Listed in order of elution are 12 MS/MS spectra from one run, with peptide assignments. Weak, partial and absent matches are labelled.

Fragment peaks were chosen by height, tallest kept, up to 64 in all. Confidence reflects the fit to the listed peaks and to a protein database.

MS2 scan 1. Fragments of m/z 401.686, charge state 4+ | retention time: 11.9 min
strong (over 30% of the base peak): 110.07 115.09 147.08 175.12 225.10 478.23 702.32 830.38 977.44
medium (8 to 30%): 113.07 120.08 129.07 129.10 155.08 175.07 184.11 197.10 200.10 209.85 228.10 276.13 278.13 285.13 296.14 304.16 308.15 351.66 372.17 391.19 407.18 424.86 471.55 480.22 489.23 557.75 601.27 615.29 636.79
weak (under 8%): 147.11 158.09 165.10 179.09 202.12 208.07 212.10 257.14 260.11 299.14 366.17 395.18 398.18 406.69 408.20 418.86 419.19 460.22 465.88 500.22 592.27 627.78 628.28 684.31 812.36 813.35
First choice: SSRASHFQSHSSER as its M+1 isotope (good)
Intensity explained: 75%
Backbone bonds with an ion: 12 of 13
Residues the ladder does not order: none
Fragment assignments: y1 +R 175.12 | y2 +E 304.16 | y3 +S 391.19 | y4 +S 478.23 | y5 +H 615.29 | y5++ 308.15 | y6 +S 702.32 | y6++ 351.66 | y7 +Q 830.38 | y8 +F 977.44 | y8++ 489.23 | y9++ +H 557.75 | y9+++ 372.17 | y10++ +S 601.27 | y11++ +A 636.79 | y11+++ 424.86 | b2 +SS 175.07 | y1-NH3 158.09 | y4-H2O 460.22 | y5-H2O++ 299.14 | y6-H2O 684.31 | y7-H2O 812.36 | y7-NH3 813.35 | y7-H2O++ 406.69 | y7-NH3++ 407.18 | y8-H2O++ 480.22 | y10-H2O++ 592.27 | y11-H2O++ 627.78 | y11-NH3++ 628.28 | a2 147.08 | internal SH-CO 197.10 | internal SH 225.10 | internal HF-CO 257.14 | internal FQ 276.13 | internal ASH-H2O 278.13 | internal HF 285.13 | internal ASH 296.14 | internal SHFQ 500.22 | imm(H) 110.07 | imm(F) 120.08

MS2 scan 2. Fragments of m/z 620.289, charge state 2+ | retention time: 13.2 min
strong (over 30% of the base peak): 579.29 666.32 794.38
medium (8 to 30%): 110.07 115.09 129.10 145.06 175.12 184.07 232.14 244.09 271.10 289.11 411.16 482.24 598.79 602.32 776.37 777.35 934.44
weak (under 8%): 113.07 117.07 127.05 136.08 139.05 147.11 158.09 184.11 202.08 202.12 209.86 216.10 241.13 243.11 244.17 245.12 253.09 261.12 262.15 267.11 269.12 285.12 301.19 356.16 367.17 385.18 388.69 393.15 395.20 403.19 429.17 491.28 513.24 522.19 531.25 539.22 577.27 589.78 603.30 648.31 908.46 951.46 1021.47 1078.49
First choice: GSGSR[+0.9840]QSPSYGR (good)
Intensity explained: 70%
Backbone bonds with an ion: 10 of 11
Residues the ladder does not order: G1-S2
Fragment assignments: y1 +R 175.12 | y2 +G 232.14 | y3 +Y 395.20 | y4 +S 482.24 | y5 +P 579.29 | y6 +S 666.32 | y7 +Q 794.38 | y8 +R[+0.9840] 951.46 | b2 +GS 145.06 | b3 +G 202.08 | b4 +S 289.11 | y1-NH3 158.09 | y6-H2O 648.31 | y7-H2O 776.37 | y7-NH3 777.35 | y7-H2O++ 388.69 | y8-NH3 934.44 | y9-NH3 1021.47 | y10-NH3 1078.49 | b2-H2O 127.05 | b3-H2O 184.07 | b4-H2O 271.10 | b5-NH3 429.17 | a2 117.07 | a4 261.12 | internal QS 216.10 | internal SR[+0.9840] 245.12 | imm(Y) 136.08

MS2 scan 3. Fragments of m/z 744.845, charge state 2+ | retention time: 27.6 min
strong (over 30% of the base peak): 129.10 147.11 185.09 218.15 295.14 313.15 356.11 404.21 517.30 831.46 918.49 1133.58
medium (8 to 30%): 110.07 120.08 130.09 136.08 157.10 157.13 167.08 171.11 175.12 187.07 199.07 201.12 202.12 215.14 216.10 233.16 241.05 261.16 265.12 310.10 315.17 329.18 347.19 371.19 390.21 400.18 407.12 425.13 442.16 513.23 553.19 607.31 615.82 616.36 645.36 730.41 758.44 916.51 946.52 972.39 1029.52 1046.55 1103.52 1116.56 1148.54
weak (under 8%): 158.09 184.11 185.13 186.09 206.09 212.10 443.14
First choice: [+27.9949]-DDPSQSTNVLGEAK (good)
Intensity explained: 75%
Backbone bonds with an ion: 12 of 13
Residues the ladder does not order: D1-D2
Fragment assignments: y1 +K 147.11 | y2 +A 218.15 | y3 +E 347.19 | y4 +G 404.21 | y5 +L 517.30 | y6 +V 616.36 | y7 +N 730.41 | y8 +T 831.46 | y9 +S 918.49 | y10 +Q 1046.55 | y11 +S 1133.58 | y12++ +P 615.82 | b3 +[+27.9949]-DDP 356.11 | b4 +S 443.14 | b9 972.39 | y1-H2O 129.10 | y1-NH3 130.09 | y2-NH3 201.12 | y3-H2O 329.18 | y10-NH3 1029.52 | y11-NH3 1116.56 | y12-NH3++ 607.31 | b2-H2O 241.05 | b4-H2O 425.13 | b5-H2O 553.19 | internal PS-CO 157.10 | internal PS-H2O 167.08 | internal LG 171.11 | internal PS 185.09 | internal GE 187.07 | internal SQ 216.10 | internal PSQ-H2O 295.14 | internal PSQ 313.15 | internal TNV 315.17 | internal LGEA 371.19 | internal PSQS 400.18

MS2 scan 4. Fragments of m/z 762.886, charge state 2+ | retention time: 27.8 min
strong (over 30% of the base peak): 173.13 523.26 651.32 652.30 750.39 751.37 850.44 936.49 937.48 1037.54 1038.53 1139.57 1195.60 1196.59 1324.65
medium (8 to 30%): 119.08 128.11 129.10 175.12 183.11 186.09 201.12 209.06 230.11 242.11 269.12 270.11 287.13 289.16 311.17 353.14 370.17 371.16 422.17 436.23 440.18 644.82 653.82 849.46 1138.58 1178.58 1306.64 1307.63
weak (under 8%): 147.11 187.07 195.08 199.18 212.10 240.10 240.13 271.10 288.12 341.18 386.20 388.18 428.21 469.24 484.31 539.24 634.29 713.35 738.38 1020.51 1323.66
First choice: VTQGTTSVVQ[+0.9840]SFNR (fair)
Fragment assignments: y1 +R 175.12 | y2 +N 289.16 | y3 +F 436.23 | y4 +S 523.26 | y5 +Q[+0.9840] 652.30 | y6 +V 751.37 | y7 +V 850.44 | y8 +S 937.48 | y8++ 469.24 | y9 +T 1038.53 | y10 +T 1139.57 | y11 +G 1196.59 | y12 +Q 1324.65 | y13++ +T 713.35 | b2 +VT 201.12 | b4 +QG 386.20 | y5-H2O 634.29 | y9-H2O 1020.51 | y11-H2O 1178.58 | y12-H2O 1306.64 | y12-NH3 1307.63 | y12-H2O++ 653.82 | b2-H2O 183.11 | b3-H2O 311.17 | a2 173.13 | internal QG 186.09 | internal TQ-H2O 212.10 | internal TQ 230.11 | internal TQG-H2O 269.12 | internal TQG 287.13 | internal TQGT 388.18

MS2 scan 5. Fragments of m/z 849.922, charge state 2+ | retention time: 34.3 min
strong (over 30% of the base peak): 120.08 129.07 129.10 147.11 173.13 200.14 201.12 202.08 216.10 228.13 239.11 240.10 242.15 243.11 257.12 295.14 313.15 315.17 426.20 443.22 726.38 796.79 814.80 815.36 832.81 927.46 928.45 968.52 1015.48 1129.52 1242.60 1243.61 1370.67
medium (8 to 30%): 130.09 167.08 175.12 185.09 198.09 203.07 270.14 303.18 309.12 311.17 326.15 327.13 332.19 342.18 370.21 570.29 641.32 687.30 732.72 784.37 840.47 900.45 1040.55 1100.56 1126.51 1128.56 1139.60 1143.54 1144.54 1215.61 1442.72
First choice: QISNLQQSISD[-18.0106]AEQR (tentative); alternatively QISNLQQSISDAE[-18.0106]QR (speculative); alternatively QISNLQQSIS[-18.0106]DAEQR (speculative)
Positional isomers that this scan does not fully resolve.
Fragment assignments (best match): y1 +R 175.12 | y2 +Q 303.18 | y6 687.30 | y9 +QSI 1015.48 | y10 +Q 1143.54 | y12 +NL 1370.67 | b2 +QI 242.15 | b4 +SN 443.22 | y10-NH3 1126.51 | b3-H2O 311.17 | b4-NH3 426.20 | y10 13C 1144.54

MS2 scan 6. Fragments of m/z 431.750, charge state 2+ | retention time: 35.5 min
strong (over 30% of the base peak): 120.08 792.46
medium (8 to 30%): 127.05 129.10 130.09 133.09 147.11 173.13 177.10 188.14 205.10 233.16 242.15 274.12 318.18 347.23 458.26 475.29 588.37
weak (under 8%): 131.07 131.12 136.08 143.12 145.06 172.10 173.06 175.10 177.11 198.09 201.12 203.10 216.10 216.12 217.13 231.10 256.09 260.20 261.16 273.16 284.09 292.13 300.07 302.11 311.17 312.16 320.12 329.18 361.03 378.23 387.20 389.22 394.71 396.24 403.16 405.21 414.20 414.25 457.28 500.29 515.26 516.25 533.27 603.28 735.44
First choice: LSWQSIK as its M+1 isotope (fair)
Fragment assignments: y1 +K 147.11 | y2 +I 260.20 | y3 +S 347.23 | y4 +Q 475.29 | b2 +LS 201.12 | b3 +W 387.20 | b4 +Q 515.26 | y1-H2O 129.10 | y1-NH3 130.09 | y4-H2O 457.28 | y4-NH3 458.26 | a2 173.13 | internal QSI-H2O 311.17 | internal QSI 329.18

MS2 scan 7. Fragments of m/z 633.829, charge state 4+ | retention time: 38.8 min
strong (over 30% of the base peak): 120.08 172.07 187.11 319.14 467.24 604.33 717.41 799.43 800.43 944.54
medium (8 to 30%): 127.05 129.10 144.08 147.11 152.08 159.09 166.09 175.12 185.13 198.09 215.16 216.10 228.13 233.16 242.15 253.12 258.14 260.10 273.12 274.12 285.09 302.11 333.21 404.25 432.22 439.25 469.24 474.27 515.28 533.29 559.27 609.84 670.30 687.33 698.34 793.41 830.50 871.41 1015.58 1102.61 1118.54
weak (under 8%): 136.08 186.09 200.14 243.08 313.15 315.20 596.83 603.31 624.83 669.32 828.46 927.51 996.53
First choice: NGFIQSLKDDPSQSANLLAEAK[+58.0055]K (fair)
Fragment assignments: y1 +K 147.11 | y2 +K[+58.0055] 333.21 | y3 +A 404.25 | y4 +E 533.29 | y5 +A 604.33 | y6 +L 717.41 | y7 +L 830.50 | y8 +N 944.54 | y9 +A 1015.58 | y10 +S 1102.61 | b2 +NG 172.07 | b3 +F 319.14 | b4 +I 432.22 | b10 1118.54 | y1-H2O 129.10 | y2-H2O 315.20 | y4-H2O 515.28 | y4-H2O++ 258.14 | y8-NH3 927.51 | b3-NH3 302.11 | a2 144.08 | internal LA 185.13 | internal AN 186.09 | internal QS-H2O 198.09 | internal NL-CO 200.14 | internal QS 216.10 | internal NL 228.13 | internal IQ 242.15 | internal SAN 273.12 | internal PSQ 313.15 | imm(F) 120.08

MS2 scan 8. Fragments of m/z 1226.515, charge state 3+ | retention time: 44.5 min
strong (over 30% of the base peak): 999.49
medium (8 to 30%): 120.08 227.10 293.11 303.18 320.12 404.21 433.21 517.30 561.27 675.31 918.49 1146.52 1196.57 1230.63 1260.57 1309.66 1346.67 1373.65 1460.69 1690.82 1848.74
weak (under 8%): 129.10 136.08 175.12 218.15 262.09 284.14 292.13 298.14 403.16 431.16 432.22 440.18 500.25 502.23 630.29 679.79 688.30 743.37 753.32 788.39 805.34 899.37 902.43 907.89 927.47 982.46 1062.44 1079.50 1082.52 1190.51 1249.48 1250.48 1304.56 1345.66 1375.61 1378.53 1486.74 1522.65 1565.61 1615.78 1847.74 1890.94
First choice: VPSVQGTSPSQSC[+45.9877]PEPEAPWWEAEEDEEEENR as its M+3 isotope (tentative)
Fragment assignments: y1 +R 175.12 | y6 805.34 | y10 1249.48 | y11 +E 1378.53 | y14 +PWW 1847.74 | b13 1304.56 | y10 13C 1250.48 | y14 13C 1848.74

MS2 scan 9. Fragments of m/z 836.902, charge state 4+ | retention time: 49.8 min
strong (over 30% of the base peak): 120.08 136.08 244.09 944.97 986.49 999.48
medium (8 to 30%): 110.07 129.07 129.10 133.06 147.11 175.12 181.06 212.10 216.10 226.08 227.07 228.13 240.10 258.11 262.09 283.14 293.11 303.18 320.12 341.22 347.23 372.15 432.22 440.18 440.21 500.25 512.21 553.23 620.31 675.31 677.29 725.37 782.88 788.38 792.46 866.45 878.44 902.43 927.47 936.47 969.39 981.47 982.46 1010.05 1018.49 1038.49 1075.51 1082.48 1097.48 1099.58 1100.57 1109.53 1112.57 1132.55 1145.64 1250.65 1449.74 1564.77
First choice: DQQSAFYEILNM[+15.9949]PNLNEEQRN[+0.9840]GFIQSLK as its M+1 isotope (good)
Intensity explained: 31%
Backbone bonds with an ion: 9 of 27
Residues the ladder does not order: D1-Q2, S4-F6, Y7-E8, L10-N16, E17-N21, G22-Q25, S26-L27
Fragment assignments: y1 +K 147.11 | y3 +SL 347.23 | y7 792.46 | y12 1449.74 | y12++ 725.37 | b2 +DQ 244.09 | b3 +Q 372.15 | b6 +SAF 677.29 | b8 +YE 969.39 | b9 +I 1082.48 | y1-H2O 129.10 | b2-H2O 226.08 | b2-NH3 227.07 | b5-H2O 512.21 | a2 216.10 | internal N[+0.9840]GF 320.12 | internal ILN 341.22 | internal FYE 440.18 | imm(F) 120.08 | imm(Y) 136.08

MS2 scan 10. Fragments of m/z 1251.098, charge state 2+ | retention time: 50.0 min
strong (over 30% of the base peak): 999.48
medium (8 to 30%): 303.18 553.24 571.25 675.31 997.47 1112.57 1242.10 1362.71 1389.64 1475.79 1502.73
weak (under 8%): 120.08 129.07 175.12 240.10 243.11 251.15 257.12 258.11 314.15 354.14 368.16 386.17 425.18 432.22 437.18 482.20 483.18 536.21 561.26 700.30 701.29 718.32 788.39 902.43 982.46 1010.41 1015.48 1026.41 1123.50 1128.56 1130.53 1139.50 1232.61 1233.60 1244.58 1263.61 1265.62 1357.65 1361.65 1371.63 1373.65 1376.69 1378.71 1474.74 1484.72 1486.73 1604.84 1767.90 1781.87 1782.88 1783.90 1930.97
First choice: no reliable match

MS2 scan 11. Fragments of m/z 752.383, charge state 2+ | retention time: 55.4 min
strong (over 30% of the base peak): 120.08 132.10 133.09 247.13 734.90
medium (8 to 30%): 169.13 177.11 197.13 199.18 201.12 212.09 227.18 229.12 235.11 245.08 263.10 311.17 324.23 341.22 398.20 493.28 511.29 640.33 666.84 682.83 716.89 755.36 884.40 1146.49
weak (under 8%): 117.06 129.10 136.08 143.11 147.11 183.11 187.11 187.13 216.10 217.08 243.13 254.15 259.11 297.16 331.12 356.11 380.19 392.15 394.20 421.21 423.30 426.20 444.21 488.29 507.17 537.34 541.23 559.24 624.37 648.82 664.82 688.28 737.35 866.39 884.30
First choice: LLPVGGSLEDEFDL (firm)
Intensity explained: 37%
Backbone bonds with an ion: 8 of 13
Residues the ladder does not order: L8-E11
Fragment assignments: y1 +L 132.10 | y2 +D 247.13 | y3 +F 394.20 | b2 +LL 227.18 | b3 +P 324.23 | b4 +V 423.30 | b6 +GG 537.34 | b7 +S 624.37 | y2-H2O 229.12 | a2 199.18 | internal PVG 254.15 | internal PVGG 311.17 | internal DEF 392.15 | internal PVGGS 398.20 | internal DEFD 507.17 | internal PVGGSL 511.29 | imm(F) 120.08

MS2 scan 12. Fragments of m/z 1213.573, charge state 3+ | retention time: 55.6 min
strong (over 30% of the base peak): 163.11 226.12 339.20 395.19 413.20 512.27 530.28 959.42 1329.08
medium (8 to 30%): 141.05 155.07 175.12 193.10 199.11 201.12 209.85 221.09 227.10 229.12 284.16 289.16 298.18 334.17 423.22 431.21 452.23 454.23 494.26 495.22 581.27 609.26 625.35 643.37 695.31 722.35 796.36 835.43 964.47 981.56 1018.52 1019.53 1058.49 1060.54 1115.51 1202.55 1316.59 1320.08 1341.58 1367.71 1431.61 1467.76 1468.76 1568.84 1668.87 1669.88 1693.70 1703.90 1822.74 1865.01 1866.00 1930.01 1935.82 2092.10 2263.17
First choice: DITTVIPQIPPDNANIIEC[+45.9877]IDNSGVYTNEYGGR as its M+1 isotope (good)
Intensity explained: 62%
Backbone bonds with an ion: 20 of 32
Residues the ladder does not order: D1-I2, P7-I9, P10-I16, C19-I20
Fragment assignments: y1 +R 175.12 | y3 +GG 289.16 | y4 +Y 452.23 | y5 +E 581.27 | y6 +N 695.31 | y7 +T 796.36 | y8 +Y 959.42 | y9 +V 1058.49 | y10 +G 1115.51 | y11 +S 1202.55 | y12 +N 1316.59 | y13 +D 1431.61 | y15 +C[+45.9877]I 1693.70 | y16 +E 1822.74 | y17 +I 1935.82 | y24++ 1329.08 | b2 +DI 229.12 | b4 +TT 431.21 | b5 +V 530.28 | b6 +I 643.37 | b9 +PQI 981.56 | y24-H2O++ 1320.08 | b4-H2O 413.20 | b5-H2O 512.27 | b6-H2O 625.35 | a2 201.12 | internal YG-CO 193.10 | internal YG 221.09 | internal PQ 226.12 | internal IPQ 339.20 | internal IPPD 423.22 | internal PPDNA 495.22 | internal PPDNAN 609.26

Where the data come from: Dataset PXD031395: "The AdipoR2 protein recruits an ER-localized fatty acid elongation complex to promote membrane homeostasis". The study's record names Caenorhabditis elegans and Homo sapiens. Sample details: strain: HEK293; material: cells; extract: anti-HA immunoprecipitate; method: Q Exactive HF, HCD. Proteolysis: trypsin. Fragmentation was carried out by HCD.